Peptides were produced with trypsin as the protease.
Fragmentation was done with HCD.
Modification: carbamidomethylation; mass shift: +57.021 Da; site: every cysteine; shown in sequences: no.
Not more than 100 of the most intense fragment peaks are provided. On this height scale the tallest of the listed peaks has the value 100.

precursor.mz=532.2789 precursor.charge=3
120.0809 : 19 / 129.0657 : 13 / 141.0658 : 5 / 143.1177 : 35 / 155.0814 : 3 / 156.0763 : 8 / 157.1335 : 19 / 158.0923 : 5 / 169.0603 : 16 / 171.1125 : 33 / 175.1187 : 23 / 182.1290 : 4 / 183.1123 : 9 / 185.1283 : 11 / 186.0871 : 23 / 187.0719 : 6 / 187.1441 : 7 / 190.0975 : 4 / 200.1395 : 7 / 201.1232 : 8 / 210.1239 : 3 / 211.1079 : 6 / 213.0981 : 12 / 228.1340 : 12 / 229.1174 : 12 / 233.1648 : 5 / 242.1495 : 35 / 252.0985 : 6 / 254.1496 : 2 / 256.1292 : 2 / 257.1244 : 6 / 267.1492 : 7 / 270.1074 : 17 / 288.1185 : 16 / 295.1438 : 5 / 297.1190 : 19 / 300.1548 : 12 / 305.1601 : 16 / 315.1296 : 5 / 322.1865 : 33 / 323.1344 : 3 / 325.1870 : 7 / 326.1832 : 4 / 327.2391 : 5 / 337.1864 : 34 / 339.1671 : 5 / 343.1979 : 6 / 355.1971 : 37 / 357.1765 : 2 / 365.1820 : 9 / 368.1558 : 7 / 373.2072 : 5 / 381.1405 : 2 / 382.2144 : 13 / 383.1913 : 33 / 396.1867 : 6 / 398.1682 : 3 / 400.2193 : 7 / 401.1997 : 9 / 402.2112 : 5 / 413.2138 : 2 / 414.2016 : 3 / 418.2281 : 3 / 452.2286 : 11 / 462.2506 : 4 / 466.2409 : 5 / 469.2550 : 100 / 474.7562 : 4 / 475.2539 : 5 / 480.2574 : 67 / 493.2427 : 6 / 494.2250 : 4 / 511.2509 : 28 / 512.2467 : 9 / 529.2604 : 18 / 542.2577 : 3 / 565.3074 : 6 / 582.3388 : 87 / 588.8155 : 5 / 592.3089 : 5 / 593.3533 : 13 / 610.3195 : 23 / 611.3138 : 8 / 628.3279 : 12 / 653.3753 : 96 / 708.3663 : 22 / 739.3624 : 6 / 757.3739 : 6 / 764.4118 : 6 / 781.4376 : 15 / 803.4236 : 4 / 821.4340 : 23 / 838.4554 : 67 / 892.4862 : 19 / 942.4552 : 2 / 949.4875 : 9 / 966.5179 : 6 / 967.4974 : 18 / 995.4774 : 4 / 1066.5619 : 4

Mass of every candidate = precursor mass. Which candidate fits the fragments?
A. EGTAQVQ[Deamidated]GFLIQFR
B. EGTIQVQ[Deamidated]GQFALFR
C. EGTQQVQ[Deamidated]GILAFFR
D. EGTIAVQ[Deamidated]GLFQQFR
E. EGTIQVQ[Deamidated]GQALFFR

Which one? E, EGTIQVQ[Deamidated]GQALFFR. Matching the b and y ions to the spectrum gives 4 for A, 14 for B, 7 for C, 7 for D and 16 for E.

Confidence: almost certain
What each peak is: 175.12 = y1 +R | 322.19 = y2 +F | 469.26 = y3 +F | 582.34 = y4 +L | 653.38 = y5 +A | 781.44 = y6 +Q | 838.46 = y7 +G | 967.50 = y8 +Q[Deamidated] | 1066.56 = y9 +V | 187.07 = b2 +EG | 288.12 = b3 +T | 401.20 = b4 +I | 529.26 = b5 +Q | 628.33 = b6 +V | 757.37 = b7 +Q[Deamidated] | 942.46 = b9 +GQ | 158.09 = y1-NH3 | 305.16 = y2-NH3 | 452.23 = y3-NH3 | 565.31 = y4-NH3 | 764.41 = y6-NH3 | 821.43 = y7-NH3 | 169.06 = b2-H2O | 270.11 = b3-H2O | 383.19 = b4-H2O | 511.25 = b5-H2O | 610.32 = b6-H2O | 739.36 = b7-H2O | 995.48 = b10-H2O | 373.21 = a4 | 157.13 = internal-AL-CO | 185.13 = internal-AL | 186.09 = internal-GQ | 200.14 = internal-QV-CO | 201.12 = internal-VQ[Deamidated]-CO | 228.13 = internal-QV | 229.12 = internal-VQ[Deamidated] | 242.15 = internal-IQ | 257.12 = internal-GQA | 267.15 = internal-FF-CO | 295.14 = internal-FF | 315.13 = internal-Q[Deamidated]GQ | 325.19 = internal-TIQ-H2O | 343.20 = internal-TIQ | 357.18 = internal-QVQ[Deamidated] | 400.22 = internal-GTIQ | 120.08 = imm. F